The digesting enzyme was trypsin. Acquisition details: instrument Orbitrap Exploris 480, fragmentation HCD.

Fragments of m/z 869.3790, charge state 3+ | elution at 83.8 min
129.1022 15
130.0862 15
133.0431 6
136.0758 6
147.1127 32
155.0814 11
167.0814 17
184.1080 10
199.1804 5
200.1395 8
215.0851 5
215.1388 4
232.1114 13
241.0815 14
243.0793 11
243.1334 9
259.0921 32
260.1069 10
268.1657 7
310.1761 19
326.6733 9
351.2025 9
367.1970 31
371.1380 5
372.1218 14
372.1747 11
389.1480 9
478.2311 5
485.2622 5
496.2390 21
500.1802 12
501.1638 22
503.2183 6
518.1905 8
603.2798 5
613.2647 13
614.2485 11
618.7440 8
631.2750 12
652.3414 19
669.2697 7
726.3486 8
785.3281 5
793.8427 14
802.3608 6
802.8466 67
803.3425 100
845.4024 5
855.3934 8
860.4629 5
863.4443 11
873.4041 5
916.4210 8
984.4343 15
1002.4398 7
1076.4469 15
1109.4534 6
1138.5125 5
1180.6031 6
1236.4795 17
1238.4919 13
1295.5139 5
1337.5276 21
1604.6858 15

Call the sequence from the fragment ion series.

The precursor is at m/z 869.3790, its charge is 3+, and its neutral mass is 2605.115 Da.

y ions, from the C-terminus, starting at water plus a proton (19.018):
y1 147.1127: +128.0949 = K
y2 310.1761: +163.0634 = Y
y3 367.1970: +57.0209 = G
y4 496.2390: +129.0420 = E
y5 652.3414: +156.1024 = R
y6 803.3425: +151.0011 = C(+47.98)
y7 916.4210: +113.0785 = L/I
y8 1076.4469: +160.0259 = C(+57.02)
y9 1236.4795: +160.0326 = C(+57.02)
y10 1337.5276: +101.0481 = T
y? 1604.6858: +267.1582 = unidentified residues
MH+ - last y ion: 1001.44 = unidentified residues

In the b series, reading runs from the N-terminus and begins at a proton (1.007):
b2 260.1069: +259.0996 = perhaps C(+57.02) + V, or M + Q (order unknown)
b3 389.1480: +129.0411 = E
b4 518.1905: +129.0425 = E
b5 631.2750: +113.0845 = L/I
b7 873.4041: +242.1291 = perhaps E + L/I, or K + N (order unknown)
b8 1002.4398: +129.0357 = E

Putting the steps together: <259.0996>EEL<242.1291>E<267.1582>TC[Carbamidomethyl]C[Carbamidomethyl]LC[Trioxidation]REGYK. This is not a full sequence. Mass does not tell L from I, so L stands for either.

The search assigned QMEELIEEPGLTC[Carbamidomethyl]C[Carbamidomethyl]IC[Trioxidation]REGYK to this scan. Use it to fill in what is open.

259.0996: QM, 259.099 by calculation
242.1291: IE, 242.127 by calculation
267.1582: PGL, 267.158 by calculation
The peptide's calculated mass is 2605.117 Da.

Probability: 0.90
Assignments:
129.1022: y1-H2O
130.0862: y1-NH3
133.0431: immonium C(cam)
136.0758: immonium Y
147.1127: y1
155.0814: internal-PG
215.1388: internal-LT
232.1114: a2
241.0815: internal-EE-H2O
243.0793: b2-NH3
243.1334: internal-EL
259.0921: internal-EE
260.1069: b2
268.1657: internal-PGL
310.1761: y2
326.6733: y5++
367.1970: y3
371.1380: b3-H2O
372.1218: b3-NH3
372.1747: internal-EEL
389.1480: b3
478.2311: y4-H2O
485.2622: internal-EELI
496.2390: y4
500.1802: b4-H2O
501.1638: b4-NH3
503.2183: internal-MEEL
518.1905: b4
603.2798: a5
613.2647: b5-H2O
614.2485: b5-NH3
618.7440: y9++
631.2750: b5
652.3414: y5
669.2697: y10++
726.3486: b6-H2O
785.3281: y6-H2O
793.8427: y13-H2O++
802.8466: y13++
803.3425: y6
845.4024: a7
855.3934: b7-H2O
873.4041: b7
916.4210: y7
984.4343: b8-H2O
1002.4398: b8
1076.4469: y8
1138.5125: b10-H2O
1236.4795: y9
1337.5276: y10
1604.6858: y13